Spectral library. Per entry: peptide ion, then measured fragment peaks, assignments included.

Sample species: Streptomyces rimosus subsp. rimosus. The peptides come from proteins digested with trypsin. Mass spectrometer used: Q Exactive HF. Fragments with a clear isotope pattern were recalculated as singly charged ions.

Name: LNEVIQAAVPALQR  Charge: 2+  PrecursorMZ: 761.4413
-----
110.072[12]
115.087[12]
120.081[11]
129.103[17]
136.076[10]
143.118[7] (int(AV-28))
147.113[8]
171.114[5] (int(AV))
175.120[23] (y1)
183.113[7]
185.165[7] (int(VI-28))
197.129[4] (int(VP))
198.124[10]
200.140[7] (a2)
201.124[6] (int(EV-28))
211.108[10] (b2-17)
213.160[6] (int(VI))
218.151[6]
226.119[33]
228.135[46] (b2)
229.119[6] (int(EV))
242.150[9] (int(IQ))
242.186[4]
244.094[18] (int(NE))
303.177[4] (y2)
325.151[4] (int(NEV-18))
329.183[5] (a3)
340.151[11] (b3-17)
341.220[5] (int(VIQ))
342.203[4] (int(EVI))
343.162[23] (int(NEV))
357.178[75] (b3)
373.187[5]
410.242[4] (int(PALQ))
411.225[11]
428.253[9] (a4)
439.219[16] (b4-17)
456.247[30] (b4)
470.265[6] (int(EVIQ))
524.319[4]
530.258[4]
567.330[13] (y5-17)
569.333[4] (b5)
584.353[84] (y5)
649.295[6]
683.422[29] (y6)
754.459[62] (y7)
778.333[7]
825.494[75] (y8)
876.497[5]
891.422[14]
935.551[4]
936.531[12] (y9-17)
951.521[6]
953.554[100] (y9)
990.492[10]
1066.639[88] (y10)
1119.535[4]
1148.557[12]
1165.710[17] (y11)
1251.617[4]
1295.621[9]
1652.899[31]
2110.115[7]
-----
Estimated confidence: very high